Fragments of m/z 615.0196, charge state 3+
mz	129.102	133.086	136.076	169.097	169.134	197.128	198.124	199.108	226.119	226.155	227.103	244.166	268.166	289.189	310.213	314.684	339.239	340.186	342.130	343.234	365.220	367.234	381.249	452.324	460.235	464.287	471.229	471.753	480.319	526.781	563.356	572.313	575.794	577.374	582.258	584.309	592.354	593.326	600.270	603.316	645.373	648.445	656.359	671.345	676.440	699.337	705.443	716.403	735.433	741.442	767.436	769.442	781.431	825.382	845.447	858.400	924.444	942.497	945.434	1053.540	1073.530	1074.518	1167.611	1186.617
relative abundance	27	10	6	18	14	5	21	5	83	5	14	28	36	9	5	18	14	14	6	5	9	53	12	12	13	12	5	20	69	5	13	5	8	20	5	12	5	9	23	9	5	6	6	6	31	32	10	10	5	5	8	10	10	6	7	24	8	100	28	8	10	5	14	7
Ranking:
* PAVVLPVPQPEIMEVPK, probability 0.99
Modifications: none
Elemental formula: C86H143N19O23S
Calculated monoisotopic mass: 1842.0325 Da
Cleavages seen: 12 of 16
Protein's organism: Homo sapiens
Precursor neutral mass: 1842.037 Da
Order not shown by the fragments: P1-A2, P8-Q9, M13-E14, P16-K17
Peak labels:
129.10	y1-H2O+
169.10	b2+
169.13	int. PV-CO
197.13	int. PV
198.12	int. PQ-CO
199.11	int. PE-CO
226.12	int. PQ
226.16	y2-H2O+
227.10	int. PE
244.17	y2+
268.17	b3+
310.21	int. VLP
339.24	a4+
340.19	int. PEI
343.23	y3+
367.23	b4+
452.32	a5+
471.23	int. PEIM
471.75	y8++
480.32	b5+
526.78	y9-H2O++
575.79	y10-NH3++
577.37	b6+
584.31	y10++
600.27	int. PEIME
603.32	y5+
648.45	a7+
676.44	b7+
699.34	int. PEIMEV
716.40	y6+
845.45	y7+
942.50	y8+
1053.54	y9-NH3+
1167.61	y10+

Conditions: This sample is of Homo sapiens origin. Recorded for this sample: material: breast milk. The spectra were recorded with HCD fragmentation.